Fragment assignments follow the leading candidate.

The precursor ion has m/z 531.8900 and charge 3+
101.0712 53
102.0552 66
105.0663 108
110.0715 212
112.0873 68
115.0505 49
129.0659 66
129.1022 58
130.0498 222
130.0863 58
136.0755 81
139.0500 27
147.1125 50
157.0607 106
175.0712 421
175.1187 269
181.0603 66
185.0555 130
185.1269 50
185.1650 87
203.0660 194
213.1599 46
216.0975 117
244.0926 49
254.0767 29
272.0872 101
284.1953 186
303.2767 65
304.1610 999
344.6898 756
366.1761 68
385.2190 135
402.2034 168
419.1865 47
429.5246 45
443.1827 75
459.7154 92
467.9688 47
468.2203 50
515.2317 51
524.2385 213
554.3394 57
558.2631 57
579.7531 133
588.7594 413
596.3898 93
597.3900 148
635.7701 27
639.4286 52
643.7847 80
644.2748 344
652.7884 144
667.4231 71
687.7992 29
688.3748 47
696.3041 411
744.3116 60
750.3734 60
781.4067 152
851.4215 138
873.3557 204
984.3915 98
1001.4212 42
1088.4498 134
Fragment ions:
mz,ion
175.1187,y1 +R
304.1610,y2 +E
419.1865,y3 +D
688.3748,y5 +IR
344.6898,y5^2
402.2034,y6^2 +D
459.7154,y7^2 +D
524.2385,y8^2 +E
588.7594,y9^2 +E
652.7884,y10^2 +Q
696.3041,y11^2 +S
203.0660,b2 +DS
558.2631,y4-NH3
515.2317,y8-H2O^2
579.7531,y9-H2O^2
643.7847,y10-H2O^2
644.2748,y10-NH3^2
185.0555,b2-H2O
272.0872,b3-H2O
175.0712,a2
216.0975,internal-SQ
385.2190,internal-DIR
101.0712,Q immonium
102.0552,E immonium
112.0873,R-NH3 immonium
Possible peptides:
1. DSSQEEDDIRDER	high
Intensity explained: 63%
Protein match: Zinc finger protein 711 (ZNF711, Q9Y462)
Residues: 297-309
Organism: Homo sapiens
Neutral mass: 1592.648 Da

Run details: In terms of species, the sample is from Homo sapiens. Experimental condition: strain: HEK293; material: cells; extract: total proteome; method: SILAC labelling; fraction: 04. The digesting enzyme was trypsin. Peptides were fragmented with HCD.